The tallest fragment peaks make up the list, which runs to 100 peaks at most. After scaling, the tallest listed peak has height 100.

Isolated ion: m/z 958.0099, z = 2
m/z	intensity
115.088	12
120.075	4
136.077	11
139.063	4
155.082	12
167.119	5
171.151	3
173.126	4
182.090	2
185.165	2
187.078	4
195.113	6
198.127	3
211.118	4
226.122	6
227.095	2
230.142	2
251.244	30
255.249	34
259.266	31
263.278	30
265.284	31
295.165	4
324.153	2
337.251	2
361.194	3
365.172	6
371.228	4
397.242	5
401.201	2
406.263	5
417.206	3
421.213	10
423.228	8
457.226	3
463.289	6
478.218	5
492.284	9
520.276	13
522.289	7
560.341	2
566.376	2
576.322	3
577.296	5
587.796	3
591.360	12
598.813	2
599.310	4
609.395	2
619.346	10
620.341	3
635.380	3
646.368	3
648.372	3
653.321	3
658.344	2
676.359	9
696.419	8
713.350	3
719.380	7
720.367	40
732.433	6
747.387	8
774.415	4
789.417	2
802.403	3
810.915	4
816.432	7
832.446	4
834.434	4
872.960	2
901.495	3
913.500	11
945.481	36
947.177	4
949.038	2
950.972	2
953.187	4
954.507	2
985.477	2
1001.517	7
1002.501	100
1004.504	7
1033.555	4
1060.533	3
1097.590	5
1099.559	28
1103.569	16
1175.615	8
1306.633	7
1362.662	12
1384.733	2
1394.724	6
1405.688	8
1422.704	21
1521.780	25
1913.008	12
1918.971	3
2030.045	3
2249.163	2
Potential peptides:
1. (+304.21)-TGPC(+57.02)PQGPPPEVVIY [90%]
Molecular formula: C81[13C]7H136N18[15N]2O25S | Monoisotopic mass: 1913.9882 Da | Precursor error: +8.9 ppm | Intensity explained: 39% | Cleavages seen: 10 of 14 | Protein match: Prostaglandin reductase 1 (Ptgr1, A0A8C2LI73) | Organism: Cricetulus griseus | Neutral mass: 1914.005 Da | Peptide ends: one end was not made by the enzyme | Order not fixed by the main ion series: P5-Q6, P9-E11, I14-Y15
Identified fragments: 295.17 -> y2 +IY | 913.50 -> y8 | 406.26 -> b1 +(+304.21)-T | 463.29 -> b2 +G | 560.34 -> b3 +P | 720.37 -> b4 +C(+57.02) | 945.48 -> b6 +PQ | 1002.50 -> b7 +G | 1099.56 -> b8 +P | 1422.70 -> b11 +PPE | 1521.78 -> b12 +V | 985.48 -> b7-NH3 | 1405.69 -> b11-NH3 | 423.23 -> PPEV internal | 520.28 -> PPPEV internal | 619.35 -> PPPEVV internal | 635.38 -> PPEVVI internal | 136.08 -> immonium Y

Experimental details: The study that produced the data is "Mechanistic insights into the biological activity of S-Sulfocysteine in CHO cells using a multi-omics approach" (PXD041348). This one is from Cricetulus griseus. The peptides result from digestion with trypsin. Instrument used: timsTOF Pro.